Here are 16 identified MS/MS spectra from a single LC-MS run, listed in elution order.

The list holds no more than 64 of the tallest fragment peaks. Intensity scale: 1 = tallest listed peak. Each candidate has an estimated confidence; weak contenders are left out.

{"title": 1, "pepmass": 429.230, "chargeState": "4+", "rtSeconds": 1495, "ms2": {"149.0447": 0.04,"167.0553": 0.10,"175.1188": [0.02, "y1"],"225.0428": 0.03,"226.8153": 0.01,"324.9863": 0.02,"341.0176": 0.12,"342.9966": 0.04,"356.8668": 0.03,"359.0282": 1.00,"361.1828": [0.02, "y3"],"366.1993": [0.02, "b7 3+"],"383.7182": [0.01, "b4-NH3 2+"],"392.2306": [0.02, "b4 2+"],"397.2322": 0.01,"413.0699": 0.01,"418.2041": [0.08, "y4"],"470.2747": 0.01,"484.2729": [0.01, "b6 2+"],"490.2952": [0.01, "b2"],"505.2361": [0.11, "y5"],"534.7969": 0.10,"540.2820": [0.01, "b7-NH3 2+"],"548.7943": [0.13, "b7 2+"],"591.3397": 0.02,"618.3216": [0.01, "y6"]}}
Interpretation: [TMTpro]-ANHRPSELSGGER, probability 0.99

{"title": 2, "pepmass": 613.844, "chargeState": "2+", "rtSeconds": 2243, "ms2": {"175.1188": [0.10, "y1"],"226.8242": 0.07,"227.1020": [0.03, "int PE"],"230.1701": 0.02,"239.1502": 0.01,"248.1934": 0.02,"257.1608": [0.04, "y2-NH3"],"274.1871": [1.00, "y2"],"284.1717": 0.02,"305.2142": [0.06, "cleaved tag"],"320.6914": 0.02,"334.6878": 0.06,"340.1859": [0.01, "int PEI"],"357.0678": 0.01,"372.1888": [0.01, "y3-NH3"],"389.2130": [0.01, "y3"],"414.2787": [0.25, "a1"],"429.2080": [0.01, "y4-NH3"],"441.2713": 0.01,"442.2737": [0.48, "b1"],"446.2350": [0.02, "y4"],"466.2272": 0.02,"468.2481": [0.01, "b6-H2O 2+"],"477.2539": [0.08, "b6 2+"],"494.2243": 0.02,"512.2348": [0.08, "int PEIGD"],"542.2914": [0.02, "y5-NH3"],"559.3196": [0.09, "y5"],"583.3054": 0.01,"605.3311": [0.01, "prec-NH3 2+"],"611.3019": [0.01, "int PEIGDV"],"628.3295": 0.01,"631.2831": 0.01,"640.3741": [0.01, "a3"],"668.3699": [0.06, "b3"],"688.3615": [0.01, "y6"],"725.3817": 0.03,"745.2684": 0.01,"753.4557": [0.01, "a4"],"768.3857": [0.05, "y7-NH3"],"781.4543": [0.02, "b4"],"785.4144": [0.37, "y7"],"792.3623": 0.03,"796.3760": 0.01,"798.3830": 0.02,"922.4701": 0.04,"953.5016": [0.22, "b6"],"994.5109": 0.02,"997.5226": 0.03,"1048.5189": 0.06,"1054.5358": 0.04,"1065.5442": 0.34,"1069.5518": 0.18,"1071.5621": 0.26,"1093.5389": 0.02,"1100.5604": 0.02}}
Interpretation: [TMTpro]-HPEIGDVR, probability 0.99

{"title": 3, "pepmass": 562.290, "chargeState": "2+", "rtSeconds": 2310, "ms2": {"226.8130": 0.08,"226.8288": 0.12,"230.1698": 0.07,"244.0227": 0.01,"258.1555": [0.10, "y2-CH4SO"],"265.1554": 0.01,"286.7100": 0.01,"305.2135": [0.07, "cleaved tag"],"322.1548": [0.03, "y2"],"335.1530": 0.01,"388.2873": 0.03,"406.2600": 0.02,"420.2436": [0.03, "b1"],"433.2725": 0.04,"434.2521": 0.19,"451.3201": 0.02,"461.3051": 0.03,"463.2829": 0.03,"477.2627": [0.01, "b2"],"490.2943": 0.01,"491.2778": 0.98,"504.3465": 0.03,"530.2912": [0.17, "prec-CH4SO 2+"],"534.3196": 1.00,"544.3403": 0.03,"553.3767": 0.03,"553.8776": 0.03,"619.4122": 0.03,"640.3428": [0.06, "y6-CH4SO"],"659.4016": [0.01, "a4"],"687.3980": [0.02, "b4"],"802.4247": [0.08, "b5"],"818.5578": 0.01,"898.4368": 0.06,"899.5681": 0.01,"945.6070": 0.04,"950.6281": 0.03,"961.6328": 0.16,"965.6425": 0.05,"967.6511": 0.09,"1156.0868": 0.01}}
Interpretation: [TMTpro]-DGPLDM[Oxidation]R, probability 0.90

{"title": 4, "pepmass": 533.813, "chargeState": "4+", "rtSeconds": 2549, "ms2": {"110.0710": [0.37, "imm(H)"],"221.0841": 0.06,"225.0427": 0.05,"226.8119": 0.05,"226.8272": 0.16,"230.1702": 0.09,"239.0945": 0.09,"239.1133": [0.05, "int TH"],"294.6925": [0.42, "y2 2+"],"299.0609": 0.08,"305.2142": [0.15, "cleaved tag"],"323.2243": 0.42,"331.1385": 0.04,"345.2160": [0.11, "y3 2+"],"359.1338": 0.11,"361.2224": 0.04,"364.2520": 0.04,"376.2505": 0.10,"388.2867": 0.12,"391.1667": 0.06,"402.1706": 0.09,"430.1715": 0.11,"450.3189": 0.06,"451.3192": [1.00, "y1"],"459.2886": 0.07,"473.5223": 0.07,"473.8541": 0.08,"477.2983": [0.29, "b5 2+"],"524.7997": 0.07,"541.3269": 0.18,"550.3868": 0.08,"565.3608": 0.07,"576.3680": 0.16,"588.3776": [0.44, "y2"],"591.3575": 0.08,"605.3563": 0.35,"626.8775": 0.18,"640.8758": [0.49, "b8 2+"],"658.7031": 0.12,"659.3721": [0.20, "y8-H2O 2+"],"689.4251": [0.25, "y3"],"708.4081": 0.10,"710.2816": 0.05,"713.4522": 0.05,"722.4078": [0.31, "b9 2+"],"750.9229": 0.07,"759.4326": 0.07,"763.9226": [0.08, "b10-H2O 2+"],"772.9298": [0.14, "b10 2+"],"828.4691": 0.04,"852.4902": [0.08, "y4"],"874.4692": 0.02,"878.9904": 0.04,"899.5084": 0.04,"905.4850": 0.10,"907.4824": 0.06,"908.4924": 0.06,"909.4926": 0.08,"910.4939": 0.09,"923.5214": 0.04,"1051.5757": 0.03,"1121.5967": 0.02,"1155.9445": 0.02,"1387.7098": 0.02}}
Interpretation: [TMTpro]-HLEIRVMPYTHK[TMTpro], probability 0.90

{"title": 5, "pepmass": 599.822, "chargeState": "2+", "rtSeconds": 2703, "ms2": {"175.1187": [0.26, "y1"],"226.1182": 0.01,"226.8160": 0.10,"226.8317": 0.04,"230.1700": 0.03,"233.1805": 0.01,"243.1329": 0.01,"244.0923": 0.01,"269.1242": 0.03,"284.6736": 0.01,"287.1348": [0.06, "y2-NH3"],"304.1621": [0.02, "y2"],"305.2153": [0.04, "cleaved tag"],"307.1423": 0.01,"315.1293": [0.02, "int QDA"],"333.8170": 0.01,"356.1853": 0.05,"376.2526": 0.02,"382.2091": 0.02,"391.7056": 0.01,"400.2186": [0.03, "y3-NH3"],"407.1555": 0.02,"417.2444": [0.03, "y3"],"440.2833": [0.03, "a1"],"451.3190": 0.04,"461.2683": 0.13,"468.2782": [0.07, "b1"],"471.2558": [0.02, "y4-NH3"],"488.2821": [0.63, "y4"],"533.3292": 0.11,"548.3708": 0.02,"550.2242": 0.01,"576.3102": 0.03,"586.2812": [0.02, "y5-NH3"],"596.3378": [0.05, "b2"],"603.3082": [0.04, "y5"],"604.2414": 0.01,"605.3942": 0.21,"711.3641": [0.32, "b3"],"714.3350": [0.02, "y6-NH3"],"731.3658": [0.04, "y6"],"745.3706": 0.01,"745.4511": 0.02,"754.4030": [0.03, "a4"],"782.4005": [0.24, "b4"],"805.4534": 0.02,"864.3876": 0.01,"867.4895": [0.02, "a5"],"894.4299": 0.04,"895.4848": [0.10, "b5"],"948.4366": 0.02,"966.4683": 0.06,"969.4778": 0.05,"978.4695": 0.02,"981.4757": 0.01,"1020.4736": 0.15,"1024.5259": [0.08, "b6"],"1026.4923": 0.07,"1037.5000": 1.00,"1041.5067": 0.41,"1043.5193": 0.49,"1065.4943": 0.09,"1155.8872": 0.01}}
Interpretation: [TMTpro]-YQDALER, probability 0.99

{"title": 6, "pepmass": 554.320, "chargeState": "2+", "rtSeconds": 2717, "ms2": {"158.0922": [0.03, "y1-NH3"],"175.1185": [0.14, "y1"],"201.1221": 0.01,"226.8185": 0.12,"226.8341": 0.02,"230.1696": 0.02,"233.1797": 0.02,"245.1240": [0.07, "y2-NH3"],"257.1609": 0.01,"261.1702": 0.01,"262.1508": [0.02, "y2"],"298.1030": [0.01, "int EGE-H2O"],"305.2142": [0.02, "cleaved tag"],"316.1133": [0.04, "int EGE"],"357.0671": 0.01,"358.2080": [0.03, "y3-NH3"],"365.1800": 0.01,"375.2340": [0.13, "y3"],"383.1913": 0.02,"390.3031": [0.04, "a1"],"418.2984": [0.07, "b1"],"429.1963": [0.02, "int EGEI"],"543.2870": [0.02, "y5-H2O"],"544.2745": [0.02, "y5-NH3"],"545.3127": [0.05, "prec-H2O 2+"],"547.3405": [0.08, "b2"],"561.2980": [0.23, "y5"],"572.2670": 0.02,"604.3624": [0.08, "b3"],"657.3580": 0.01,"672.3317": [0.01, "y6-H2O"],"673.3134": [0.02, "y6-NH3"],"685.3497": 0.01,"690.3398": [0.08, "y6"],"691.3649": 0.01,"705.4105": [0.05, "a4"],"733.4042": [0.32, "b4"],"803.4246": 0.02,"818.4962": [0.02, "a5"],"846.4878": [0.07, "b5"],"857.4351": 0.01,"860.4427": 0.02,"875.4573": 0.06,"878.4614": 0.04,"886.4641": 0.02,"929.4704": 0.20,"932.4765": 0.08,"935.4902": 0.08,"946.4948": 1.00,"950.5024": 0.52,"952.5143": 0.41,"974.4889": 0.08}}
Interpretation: [TMTpro]-IEGEISR, probability 0.95

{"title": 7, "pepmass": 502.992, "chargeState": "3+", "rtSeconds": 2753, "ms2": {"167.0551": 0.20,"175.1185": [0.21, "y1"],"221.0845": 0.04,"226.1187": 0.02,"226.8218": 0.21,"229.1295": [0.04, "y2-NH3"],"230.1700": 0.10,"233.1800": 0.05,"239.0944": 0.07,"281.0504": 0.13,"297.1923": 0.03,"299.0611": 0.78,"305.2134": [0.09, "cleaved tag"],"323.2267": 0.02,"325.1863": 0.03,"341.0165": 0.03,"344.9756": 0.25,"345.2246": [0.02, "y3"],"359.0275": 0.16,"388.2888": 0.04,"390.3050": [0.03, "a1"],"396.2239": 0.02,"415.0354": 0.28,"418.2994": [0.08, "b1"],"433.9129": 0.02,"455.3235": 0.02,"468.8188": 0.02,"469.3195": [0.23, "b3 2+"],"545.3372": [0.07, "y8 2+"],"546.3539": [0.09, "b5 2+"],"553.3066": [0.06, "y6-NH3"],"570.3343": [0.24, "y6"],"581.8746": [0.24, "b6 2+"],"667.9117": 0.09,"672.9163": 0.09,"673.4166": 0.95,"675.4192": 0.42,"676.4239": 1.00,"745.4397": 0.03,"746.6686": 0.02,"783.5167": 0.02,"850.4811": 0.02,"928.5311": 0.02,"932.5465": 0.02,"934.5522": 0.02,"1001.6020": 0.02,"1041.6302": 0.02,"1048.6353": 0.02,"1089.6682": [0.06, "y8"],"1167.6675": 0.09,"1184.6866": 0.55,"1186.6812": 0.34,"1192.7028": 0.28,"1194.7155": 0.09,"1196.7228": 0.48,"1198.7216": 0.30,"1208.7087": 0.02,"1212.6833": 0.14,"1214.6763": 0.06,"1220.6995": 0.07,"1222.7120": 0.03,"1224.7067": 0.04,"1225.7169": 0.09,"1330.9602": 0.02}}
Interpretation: [TMTpro]-LSK[TMTpro]PGAVAR, probability 0.90

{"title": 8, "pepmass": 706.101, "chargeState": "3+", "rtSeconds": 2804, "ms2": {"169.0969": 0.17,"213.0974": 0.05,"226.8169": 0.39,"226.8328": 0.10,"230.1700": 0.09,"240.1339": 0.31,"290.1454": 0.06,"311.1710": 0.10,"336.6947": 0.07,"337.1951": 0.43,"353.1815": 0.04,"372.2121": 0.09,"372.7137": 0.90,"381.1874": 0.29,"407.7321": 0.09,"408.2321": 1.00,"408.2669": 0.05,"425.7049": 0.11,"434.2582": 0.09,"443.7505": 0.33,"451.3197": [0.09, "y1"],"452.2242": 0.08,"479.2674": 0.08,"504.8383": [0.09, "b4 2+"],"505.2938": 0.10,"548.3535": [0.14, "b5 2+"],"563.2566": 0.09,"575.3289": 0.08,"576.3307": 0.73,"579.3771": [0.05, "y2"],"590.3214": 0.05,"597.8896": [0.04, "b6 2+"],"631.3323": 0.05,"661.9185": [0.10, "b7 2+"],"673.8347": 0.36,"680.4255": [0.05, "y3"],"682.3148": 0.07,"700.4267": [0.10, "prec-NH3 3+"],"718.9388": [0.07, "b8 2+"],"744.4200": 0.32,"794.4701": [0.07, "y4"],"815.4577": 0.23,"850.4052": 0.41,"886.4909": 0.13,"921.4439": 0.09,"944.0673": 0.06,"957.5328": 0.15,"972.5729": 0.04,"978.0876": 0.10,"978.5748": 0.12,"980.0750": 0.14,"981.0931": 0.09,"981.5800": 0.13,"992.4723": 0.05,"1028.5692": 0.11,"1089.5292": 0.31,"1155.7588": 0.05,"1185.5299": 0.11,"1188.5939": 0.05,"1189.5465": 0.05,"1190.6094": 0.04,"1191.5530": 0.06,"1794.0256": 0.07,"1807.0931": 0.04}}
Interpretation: [TMTpro]-SK[TMTpro]IASVQNTQK[TMTpro], probability 0.90

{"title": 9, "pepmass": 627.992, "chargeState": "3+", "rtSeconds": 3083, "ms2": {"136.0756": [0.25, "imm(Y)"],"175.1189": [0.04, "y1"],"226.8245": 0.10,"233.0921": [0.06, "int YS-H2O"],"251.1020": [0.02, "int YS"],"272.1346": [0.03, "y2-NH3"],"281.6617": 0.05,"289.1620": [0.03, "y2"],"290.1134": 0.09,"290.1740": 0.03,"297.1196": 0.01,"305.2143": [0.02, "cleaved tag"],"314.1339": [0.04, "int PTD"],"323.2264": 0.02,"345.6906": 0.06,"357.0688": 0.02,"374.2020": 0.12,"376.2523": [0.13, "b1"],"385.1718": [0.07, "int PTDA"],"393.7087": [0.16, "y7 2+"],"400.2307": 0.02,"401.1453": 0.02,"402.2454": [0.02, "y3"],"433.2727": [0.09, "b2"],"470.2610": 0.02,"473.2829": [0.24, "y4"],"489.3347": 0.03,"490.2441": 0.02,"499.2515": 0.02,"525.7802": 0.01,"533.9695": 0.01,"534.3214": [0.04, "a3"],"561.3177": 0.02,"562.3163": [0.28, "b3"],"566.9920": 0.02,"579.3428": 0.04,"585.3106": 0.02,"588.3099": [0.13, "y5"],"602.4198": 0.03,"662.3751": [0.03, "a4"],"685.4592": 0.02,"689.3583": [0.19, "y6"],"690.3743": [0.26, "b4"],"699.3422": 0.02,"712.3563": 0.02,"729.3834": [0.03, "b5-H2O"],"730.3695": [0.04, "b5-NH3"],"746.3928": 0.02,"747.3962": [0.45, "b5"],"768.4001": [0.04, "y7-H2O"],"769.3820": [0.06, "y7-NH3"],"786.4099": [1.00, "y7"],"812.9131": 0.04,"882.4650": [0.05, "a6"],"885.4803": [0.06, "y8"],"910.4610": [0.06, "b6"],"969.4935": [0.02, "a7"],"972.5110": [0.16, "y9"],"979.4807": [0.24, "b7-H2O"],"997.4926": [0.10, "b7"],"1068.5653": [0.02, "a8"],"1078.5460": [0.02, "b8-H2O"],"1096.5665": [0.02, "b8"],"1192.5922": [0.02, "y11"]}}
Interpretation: [TMTpro]-AGEQGYSVPTDAINR, probability 0.99

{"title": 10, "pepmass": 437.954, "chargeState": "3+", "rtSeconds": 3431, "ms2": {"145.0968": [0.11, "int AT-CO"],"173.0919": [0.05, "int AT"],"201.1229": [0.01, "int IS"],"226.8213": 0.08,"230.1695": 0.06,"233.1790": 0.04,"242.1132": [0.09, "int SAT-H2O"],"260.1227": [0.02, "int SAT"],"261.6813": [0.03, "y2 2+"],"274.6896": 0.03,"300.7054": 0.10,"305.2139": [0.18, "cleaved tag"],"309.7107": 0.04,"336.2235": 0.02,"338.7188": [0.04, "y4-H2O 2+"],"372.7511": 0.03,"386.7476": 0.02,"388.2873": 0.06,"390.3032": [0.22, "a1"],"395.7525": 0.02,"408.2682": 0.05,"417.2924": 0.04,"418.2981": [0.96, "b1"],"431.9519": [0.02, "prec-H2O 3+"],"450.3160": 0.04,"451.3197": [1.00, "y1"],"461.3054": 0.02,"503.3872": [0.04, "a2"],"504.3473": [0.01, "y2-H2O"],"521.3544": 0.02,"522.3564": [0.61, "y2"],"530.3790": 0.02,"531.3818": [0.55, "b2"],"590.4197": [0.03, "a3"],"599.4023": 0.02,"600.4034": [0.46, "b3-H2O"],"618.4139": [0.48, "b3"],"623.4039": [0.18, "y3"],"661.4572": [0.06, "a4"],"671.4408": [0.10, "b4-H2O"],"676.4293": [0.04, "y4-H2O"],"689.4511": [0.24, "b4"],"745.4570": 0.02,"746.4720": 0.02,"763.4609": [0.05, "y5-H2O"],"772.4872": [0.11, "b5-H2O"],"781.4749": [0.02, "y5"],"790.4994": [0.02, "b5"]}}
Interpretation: [TMTpro]-IISATAK[TMTpro], probability 0.99

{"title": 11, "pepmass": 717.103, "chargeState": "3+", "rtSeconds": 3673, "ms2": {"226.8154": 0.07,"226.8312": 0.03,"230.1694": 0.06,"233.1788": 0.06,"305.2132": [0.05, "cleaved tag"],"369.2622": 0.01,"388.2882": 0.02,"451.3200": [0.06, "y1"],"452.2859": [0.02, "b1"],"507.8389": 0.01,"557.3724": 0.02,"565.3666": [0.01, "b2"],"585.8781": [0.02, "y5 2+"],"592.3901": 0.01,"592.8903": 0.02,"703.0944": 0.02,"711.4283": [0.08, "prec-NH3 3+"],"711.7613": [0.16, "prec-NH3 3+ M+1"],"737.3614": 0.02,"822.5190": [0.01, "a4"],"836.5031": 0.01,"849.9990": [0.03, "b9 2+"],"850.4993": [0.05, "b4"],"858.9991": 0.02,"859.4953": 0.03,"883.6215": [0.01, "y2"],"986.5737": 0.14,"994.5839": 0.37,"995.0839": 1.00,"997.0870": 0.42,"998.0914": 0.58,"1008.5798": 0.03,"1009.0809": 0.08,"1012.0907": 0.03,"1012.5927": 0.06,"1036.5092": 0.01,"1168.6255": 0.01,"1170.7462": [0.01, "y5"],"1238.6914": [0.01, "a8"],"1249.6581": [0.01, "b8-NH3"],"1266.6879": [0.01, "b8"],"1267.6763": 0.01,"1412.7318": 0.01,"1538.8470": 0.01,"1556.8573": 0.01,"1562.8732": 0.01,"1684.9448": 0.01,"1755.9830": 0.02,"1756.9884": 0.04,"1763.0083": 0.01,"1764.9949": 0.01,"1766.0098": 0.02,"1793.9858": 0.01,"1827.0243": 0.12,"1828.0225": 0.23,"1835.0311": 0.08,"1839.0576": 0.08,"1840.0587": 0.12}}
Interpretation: [TMTpro]-FLREEMGVK[TMTpro]K[TMTpro], probability 0.90

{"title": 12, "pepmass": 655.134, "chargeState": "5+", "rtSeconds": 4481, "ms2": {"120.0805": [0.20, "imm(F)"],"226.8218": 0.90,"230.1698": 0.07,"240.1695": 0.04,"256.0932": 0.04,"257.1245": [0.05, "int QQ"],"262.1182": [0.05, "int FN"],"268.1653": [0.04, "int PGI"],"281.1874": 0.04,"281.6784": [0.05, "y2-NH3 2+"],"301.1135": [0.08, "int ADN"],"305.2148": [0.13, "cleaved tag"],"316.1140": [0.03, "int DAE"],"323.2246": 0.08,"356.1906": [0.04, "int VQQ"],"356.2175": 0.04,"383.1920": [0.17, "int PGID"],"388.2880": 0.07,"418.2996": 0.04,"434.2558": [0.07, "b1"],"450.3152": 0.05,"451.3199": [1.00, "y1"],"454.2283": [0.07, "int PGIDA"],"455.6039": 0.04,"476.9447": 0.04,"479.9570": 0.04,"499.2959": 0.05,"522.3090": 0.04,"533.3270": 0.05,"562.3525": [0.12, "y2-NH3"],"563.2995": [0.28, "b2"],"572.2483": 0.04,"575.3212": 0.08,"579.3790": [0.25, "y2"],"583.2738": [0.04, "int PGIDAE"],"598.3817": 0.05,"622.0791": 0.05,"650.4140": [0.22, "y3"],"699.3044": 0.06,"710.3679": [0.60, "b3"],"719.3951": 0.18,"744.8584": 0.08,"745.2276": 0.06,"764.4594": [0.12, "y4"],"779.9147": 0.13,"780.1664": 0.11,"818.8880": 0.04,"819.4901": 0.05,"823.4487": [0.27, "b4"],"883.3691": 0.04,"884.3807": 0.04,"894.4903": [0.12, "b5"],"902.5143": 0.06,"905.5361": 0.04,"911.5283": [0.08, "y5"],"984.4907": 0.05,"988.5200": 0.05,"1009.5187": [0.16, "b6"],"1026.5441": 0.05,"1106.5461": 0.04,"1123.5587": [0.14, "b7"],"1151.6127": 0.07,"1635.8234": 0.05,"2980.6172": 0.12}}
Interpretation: [TMTpro]-EEFLADNPGIDAEDANVQQFNAQK[TMTpro], probability 0.99

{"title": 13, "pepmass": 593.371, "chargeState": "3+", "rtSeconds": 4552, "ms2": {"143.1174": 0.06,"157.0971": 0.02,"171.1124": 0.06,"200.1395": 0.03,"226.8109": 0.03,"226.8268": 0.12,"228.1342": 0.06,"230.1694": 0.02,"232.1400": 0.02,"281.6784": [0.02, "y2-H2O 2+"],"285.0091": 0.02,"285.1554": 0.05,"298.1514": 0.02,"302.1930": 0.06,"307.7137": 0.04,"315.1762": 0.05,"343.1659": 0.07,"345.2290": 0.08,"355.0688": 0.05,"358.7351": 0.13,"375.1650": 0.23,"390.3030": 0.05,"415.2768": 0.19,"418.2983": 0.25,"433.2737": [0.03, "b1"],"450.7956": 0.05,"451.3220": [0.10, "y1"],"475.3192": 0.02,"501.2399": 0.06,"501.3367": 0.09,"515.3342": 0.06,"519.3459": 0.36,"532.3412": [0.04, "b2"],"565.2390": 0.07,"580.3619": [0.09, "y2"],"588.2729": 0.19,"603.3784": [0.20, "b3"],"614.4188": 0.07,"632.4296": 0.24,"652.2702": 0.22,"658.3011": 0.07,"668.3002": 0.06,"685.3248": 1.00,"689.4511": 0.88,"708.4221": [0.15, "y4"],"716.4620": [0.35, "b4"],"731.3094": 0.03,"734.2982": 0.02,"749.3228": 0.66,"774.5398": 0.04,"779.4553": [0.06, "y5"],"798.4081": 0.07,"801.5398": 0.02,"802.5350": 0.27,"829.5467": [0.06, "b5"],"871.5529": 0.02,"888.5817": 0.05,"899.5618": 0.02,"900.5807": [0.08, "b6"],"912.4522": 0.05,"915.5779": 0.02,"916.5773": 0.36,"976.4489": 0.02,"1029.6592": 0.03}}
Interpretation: [TMTpro]-QVAILAVAGAEK[TMTpro], probability 0.90
Likely co-fragmented peptide: [TMTpro]-ITIGLNLPSGEM[Oxidation]GR/3 at m/z 593.33, with 232.1400 (y2); 519.3459 (b2); 565.2390 (y5); 632.4296 (b3); 652.2702 (y6); 689.4511 (b4); 749.3228 (y7); 802.5350 (b5); 916.5773 (b6); 976.4489 (y9); 1029.6592 (b7)

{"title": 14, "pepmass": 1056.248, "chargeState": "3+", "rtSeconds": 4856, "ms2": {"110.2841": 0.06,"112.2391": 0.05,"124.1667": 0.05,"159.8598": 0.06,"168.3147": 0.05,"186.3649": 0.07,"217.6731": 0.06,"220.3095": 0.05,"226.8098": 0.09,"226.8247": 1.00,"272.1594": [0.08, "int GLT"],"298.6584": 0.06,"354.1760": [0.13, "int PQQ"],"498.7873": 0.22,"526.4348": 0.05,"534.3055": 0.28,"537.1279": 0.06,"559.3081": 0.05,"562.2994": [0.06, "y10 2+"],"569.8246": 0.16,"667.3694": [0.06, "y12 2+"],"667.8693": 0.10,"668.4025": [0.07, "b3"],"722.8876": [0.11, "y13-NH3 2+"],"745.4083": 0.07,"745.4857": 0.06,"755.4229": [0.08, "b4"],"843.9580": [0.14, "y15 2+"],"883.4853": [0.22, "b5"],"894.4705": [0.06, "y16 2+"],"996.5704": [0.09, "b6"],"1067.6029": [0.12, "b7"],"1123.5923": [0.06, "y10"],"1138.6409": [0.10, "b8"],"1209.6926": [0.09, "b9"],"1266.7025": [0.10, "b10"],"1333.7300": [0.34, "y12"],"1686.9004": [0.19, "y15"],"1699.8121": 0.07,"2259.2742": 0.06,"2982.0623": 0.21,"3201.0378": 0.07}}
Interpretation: [TMTpro]-YSISQLAAAGLTPQQPLGNHQQASLLR, probability 0.90

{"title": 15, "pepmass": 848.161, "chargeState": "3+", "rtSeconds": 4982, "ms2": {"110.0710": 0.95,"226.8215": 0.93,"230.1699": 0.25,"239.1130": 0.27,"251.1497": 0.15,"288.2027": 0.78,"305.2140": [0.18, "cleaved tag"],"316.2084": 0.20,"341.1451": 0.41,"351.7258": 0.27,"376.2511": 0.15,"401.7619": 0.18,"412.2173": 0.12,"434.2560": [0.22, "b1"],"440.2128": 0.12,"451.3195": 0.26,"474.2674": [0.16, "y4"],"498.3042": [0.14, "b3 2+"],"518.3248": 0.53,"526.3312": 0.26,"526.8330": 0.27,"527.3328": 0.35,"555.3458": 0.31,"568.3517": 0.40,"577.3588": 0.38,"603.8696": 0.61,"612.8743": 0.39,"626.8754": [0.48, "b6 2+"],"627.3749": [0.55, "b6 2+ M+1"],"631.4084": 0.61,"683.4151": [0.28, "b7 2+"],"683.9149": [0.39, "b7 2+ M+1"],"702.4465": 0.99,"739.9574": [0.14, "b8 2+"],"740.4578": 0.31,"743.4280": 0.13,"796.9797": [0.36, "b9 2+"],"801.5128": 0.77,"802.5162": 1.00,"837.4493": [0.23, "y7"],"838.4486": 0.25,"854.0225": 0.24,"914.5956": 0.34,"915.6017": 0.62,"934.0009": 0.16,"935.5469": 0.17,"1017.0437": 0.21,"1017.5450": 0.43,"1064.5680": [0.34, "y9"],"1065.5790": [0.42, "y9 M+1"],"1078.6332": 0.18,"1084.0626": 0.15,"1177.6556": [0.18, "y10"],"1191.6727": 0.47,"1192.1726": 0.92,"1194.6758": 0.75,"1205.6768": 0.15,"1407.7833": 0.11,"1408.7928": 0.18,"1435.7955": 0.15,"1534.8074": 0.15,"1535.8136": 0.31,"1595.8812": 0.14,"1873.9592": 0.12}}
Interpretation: [TMTpro]-EK[TMTpro]ELGSIINLYVTPTTR, probability 0.90
Likely co-fragmented peptide: [TMTpro]-AAAIAVIHTAMPAGDVWTIDQNK[TMTpro]DLR/4 at m/z 847.22, with 288.2027 (y2); 518.3248 (b3); 631.4084 (b4); 702.4465 (b5); 801.5128 (b6); 914.5956 (b7)

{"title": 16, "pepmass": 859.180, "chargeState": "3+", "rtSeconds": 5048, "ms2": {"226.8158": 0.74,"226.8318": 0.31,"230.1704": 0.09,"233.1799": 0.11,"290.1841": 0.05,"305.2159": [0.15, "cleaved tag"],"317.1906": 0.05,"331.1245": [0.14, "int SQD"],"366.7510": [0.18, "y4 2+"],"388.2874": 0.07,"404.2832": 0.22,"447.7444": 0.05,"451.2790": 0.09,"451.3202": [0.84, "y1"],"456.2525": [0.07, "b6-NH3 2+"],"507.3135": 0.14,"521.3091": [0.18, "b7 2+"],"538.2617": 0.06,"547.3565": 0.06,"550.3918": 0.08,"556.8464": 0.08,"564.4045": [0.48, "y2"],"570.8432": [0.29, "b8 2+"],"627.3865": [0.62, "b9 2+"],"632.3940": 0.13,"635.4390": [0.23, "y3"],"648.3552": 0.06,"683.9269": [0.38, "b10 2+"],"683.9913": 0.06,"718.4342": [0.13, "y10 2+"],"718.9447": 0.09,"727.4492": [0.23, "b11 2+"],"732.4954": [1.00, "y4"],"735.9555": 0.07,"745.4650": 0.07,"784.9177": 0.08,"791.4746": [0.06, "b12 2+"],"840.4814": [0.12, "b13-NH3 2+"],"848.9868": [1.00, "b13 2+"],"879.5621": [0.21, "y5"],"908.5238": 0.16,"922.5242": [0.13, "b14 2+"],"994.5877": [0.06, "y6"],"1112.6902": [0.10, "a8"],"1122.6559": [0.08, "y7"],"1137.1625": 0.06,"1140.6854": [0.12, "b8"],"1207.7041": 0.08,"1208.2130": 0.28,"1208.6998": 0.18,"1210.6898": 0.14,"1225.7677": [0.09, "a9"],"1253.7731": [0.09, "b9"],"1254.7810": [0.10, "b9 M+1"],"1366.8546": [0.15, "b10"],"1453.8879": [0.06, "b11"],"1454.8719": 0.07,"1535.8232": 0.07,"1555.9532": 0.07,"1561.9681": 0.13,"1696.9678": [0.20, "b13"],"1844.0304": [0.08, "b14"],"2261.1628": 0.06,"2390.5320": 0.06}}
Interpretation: [TMTpro]-GARPQNLVLLSQDFPALK[TMTpro], probability 0.99

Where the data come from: Peptides were generated by digestion with trypsin. Spectrometer: Orbitrap Fusion Lumos.